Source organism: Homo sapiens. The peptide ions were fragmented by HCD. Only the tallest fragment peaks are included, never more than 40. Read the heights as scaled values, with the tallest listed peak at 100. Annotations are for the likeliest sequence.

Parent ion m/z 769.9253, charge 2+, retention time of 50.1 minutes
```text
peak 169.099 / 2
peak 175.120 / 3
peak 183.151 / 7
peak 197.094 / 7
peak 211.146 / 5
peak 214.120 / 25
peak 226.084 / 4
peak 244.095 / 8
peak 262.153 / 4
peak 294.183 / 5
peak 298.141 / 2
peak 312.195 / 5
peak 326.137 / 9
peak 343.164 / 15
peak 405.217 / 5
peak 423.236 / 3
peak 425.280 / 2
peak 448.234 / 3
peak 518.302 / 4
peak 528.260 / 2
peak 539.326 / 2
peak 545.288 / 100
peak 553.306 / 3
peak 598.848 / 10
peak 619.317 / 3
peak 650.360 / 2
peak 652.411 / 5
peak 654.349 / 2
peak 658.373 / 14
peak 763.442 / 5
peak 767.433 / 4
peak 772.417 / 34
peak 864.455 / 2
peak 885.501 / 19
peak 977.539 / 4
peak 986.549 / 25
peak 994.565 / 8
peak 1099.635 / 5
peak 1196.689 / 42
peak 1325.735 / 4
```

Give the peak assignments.
175.120 (y1) | 183.151 (int. PL-CO) | 197.094 (b2-NH3) | 211.146 (int. PL) | 214.120 (b2) | 226.084 (int. NE-H2O) | 244.095 (int. NE) | 262.153 (y2) | 294.183 (int. PLT-H2O) | 312.195 (int. PLT) | 326.137 (b3-NH3) | 343.164 (b3) | 425.280 (int. PLTL) | 448.234 (y3) | 528.260 (y4-NH3) | 539.326 (int. PLTLN) | 545.288 (y4) | 553.306 (b5) | 598.848 (y10^2) | 652.411 (int. PLTLNI) | 654.349 (b6) | 658.373 (y5) | 767.433 (b7) | 772.417 (y6) | 864.455 (b8-NH3) | 885.501 (y7) | 977.539 (b9-NH3) | 986.549 (y8) | 994.565 (b9) | 1099.635 (y9) | 1196.689 (y10) | 1325.735 (y11)

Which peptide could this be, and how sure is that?
VNEPLTLNIPWSR
Match confidence: very high
Also possible: none close

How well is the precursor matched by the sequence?
Against the calculated m/z of 769.9199, the error is +7.0 ppm.

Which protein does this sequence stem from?
Ephexin-1 (NGEF, Q8N5V2), residues 98 to 110.

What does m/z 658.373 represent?
The m/z 658.373 peak is y5, meaning the last 5 residues (IPWSR), charge 1+.

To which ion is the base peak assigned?
m/z 545.288 is assigned as y4, that is, the last 4 residues (PWSR), charge 1+.